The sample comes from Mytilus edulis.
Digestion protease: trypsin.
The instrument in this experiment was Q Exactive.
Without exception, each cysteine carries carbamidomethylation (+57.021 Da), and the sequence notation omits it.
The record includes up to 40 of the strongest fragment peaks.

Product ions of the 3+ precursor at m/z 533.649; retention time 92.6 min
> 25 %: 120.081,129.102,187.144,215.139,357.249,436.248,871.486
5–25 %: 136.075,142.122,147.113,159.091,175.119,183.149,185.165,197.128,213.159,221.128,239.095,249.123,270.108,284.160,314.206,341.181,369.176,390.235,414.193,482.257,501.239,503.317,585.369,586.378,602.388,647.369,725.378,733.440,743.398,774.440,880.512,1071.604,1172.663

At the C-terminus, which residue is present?
It is lysine (K).

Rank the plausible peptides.
TLVITSLPGDVIKDK - 0.99

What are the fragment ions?
129.102 is y1-H2O; 147.113 is y1; 185.165 is int. LV-CO; 187.144 is a2; 197.128 is b2-H2O; 213.159 is int. LV; 215.139 is b2; 270.108 is int. PGD; 314.206 is b3; 369.176 is int. PGDV; 390.235 is y3; 436.248 is y8²⁺; 482.257 is int. PGDVI; 503.317 is y4; 585.369 is y5-NH3; 602.388 is y5; 774.440 is y7; 871.486 is y8; 1071.604 is y10; 1172.663 is y11